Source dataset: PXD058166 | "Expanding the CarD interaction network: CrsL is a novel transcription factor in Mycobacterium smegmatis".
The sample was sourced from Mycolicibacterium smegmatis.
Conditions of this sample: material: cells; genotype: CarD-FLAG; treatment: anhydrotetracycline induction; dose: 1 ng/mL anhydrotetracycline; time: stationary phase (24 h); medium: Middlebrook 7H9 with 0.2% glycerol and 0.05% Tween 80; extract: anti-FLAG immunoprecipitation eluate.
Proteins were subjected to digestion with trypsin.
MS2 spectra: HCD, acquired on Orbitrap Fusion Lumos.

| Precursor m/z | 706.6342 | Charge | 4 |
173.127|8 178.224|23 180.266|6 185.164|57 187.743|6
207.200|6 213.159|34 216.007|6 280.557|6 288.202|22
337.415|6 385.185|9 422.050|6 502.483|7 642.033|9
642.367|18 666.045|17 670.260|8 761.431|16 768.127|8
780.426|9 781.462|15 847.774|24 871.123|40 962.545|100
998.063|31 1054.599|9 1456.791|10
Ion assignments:
m/z 185.164: a2
m/z 213.159: b2
m/z 288.202: y2
m/z 642.033: y16 3+
m/z 642.367: y16 3+ isotope
m/z 781.462: y13 2+
m/z 871.123: y23 3+
m/z 962.545: y16 2+
m/z 998.063: y17 2+
m/z 1054.599: y18 2+
Candidates, best first:
  LVASDDDLAPQHWIALTPPRIPELR (90%)
Chemical formula: C128H203N35O37; Monoisotopic mass: 2822.5079 Da; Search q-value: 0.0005; Protein match: Integral membrane indolylacetylinositol arabinosyltransferase EmbC (embC, I7FMU5); Position in protein: 925-949; Taxon: Mycolicibacterium smegmatis; Precursor neutral mass: 2822.508 Da